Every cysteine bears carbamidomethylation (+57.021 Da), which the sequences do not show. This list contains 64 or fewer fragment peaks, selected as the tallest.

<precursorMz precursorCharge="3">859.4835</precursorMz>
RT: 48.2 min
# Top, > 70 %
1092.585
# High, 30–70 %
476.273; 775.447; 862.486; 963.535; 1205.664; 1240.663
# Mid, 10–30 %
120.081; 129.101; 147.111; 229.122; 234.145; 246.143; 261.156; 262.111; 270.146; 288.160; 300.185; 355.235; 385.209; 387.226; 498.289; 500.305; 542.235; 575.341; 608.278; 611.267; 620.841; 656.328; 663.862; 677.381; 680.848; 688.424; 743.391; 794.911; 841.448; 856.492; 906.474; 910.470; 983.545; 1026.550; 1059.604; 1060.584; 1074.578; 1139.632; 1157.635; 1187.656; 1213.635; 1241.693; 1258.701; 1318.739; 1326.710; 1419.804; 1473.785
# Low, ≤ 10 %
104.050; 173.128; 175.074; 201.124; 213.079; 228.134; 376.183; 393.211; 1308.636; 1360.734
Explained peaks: 147.111 -> y_1 +K, 476.273 -> y_4 +SEL, 575.341 -> y_5 +V, 688.424 -> y_6 +L, 775.447 -> y_7 +S, 862.486 -> y_8 +S, 963.535 -> y_9 +T, 1092.585 -> y_10 +E, 1205.664 -> y_11 +L, 1318.739 -> y_12 +L, 1419.804 -> y_13 +T, 201.124 -> b_2 +IS, 288.160 -> b_3 +S, 500.305 -> b_5 +IV, 743.391 -> b_7 +DQ, 856.492 -> b_8 +I, 1157.635 -> b_11 +STL, 1258.701 -> b_12 +T, 129.101 -> y_1-H2O, 1074.578 -> y_10-H2O, 1187.656 -> y_11-H2O, 270.146 -> b_3-H2O, 1026.550 -> b_10-H2O, 1139.632 -> b_11-H2O, 1240.663 -> b_12-H2O, 173.128 -> a_2, 387.226 -> internal-SSIV
Candidates:
* ISSIVDQISTLTLLETSSLVSELK (prob. 0.99)
PTMs: none; Chemical formula: C113H198N26O41; Mass error: +3.1 ppm; Bonds covered: 16 of 23; Observed mass: 2575.429 Da; Residues whose order the peaks leave open: I1-S2, I4-V5, D6-Q7, S9-L11, S21-L23

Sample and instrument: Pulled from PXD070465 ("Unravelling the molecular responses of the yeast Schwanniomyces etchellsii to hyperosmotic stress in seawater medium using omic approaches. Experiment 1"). Protein digestion was performed with trypsin. The instrument used was TripleTOF 6600+.